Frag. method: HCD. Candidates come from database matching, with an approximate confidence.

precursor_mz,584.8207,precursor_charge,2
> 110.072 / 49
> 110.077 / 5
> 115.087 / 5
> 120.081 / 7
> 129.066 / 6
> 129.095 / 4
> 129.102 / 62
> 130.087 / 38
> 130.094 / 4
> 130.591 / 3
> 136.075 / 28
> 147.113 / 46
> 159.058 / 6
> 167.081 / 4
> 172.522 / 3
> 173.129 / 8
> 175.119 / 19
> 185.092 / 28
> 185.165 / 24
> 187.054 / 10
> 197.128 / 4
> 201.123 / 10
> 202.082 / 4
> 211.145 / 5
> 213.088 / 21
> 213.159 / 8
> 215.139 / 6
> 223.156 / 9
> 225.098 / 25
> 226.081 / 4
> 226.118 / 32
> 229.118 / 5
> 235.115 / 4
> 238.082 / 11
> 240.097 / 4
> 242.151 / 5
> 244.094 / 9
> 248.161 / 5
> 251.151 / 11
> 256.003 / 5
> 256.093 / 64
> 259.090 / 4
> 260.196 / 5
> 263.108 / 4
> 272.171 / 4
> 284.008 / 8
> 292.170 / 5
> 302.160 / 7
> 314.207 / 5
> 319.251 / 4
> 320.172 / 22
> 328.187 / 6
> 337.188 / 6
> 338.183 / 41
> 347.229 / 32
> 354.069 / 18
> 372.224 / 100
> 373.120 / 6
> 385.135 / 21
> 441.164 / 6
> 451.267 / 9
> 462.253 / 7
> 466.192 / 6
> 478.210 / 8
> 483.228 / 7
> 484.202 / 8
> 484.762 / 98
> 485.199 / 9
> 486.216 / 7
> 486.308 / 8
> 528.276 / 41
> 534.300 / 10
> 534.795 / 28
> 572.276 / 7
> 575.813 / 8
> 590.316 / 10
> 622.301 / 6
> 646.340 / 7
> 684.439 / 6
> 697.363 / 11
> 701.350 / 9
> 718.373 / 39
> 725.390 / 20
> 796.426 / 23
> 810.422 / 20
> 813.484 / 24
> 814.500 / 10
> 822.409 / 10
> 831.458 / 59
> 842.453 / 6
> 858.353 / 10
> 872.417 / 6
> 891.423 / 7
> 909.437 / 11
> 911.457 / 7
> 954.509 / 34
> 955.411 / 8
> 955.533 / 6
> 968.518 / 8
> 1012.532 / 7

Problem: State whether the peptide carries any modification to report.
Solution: No, none to report.

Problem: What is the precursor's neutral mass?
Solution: 1167.627 Da, the result of (m/z minus 1.00728) times 2.

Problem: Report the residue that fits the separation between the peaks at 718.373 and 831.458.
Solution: The gap comes to 113.085. The residue that fits is leucine or isoleucine (L/I), residue mass 113.084.

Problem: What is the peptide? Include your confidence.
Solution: LSHLQQDSLK, probability 0.99

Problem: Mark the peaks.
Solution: immonium H (110.072), y1-H2O (129.102), y1-NH3 (130.087), y1 (147.113), a2 (173.129), b2 (201.123), y2 (260.196), b3-H2O (320.172), b3 (338.183), y3 (347.229), b4 (451.267), y4 (462.253), y8^2+ (484.762), y9^2+ (528.276), prec-H2O^2+ (575.813), y5 (590.316), y6-NH3 (701.350), y6 (718.373), b7 (822.409), y7 (831.458), b8-H2O (891.423), b8 (909.437), y8 (968.518)

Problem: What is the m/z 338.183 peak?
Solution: The signal at m/z 338.183 corresponds to b3, namely the first 3 residues (LSH), charge 1+.

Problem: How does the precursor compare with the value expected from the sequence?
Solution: The deviation from the calculated m/z of 584.8197 is +1.8 ppm.

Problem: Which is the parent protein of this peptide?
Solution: Probable ATP-dependent RNA helicase DDX56 (DDX56, Q9NY93), residues 146 to 155.